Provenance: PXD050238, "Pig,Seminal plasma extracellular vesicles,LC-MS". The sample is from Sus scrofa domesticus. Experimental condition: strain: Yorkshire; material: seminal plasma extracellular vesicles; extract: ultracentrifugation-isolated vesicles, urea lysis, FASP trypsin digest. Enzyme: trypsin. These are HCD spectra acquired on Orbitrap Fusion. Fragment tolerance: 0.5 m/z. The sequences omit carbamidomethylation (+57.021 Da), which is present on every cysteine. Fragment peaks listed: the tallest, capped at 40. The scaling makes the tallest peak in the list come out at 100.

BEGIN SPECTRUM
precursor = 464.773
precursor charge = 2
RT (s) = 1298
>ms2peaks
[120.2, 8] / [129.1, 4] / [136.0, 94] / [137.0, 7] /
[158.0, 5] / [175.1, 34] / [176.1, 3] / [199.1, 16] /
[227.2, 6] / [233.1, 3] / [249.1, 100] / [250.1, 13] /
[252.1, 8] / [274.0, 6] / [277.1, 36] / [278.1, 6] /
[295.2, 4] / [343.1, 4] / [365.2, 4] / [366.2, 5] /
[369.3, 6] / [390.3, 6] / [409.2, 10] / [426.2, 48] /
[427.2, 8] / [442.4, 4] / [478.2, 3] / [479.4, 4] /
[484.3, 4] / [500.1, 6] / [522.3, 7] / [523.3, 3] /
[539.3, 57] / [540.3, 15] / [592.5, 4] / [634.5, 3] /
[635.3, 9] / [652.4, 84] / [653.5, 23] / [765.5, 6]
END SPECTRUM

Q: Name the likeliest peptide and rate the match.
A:
  YIILGGHR [99%]

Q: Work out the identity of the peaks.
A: 158.0 y1-17, 175.1 y1, 249.1 a2, 277.1 b2, 295.2 y2-17, 369.3 y3, 390.3 b3, 409.2 y4-17, 426.2 y4, 427.2 y4+i, 522.3 y5-17, 523.3 y5-17+i, 539.3 y5, 540.3 y5+i, 635.3 y6-17, 652.4 y6, 653.5 y6+i, 765.5 y7

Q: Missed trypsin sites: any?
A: Missed cleavages: none.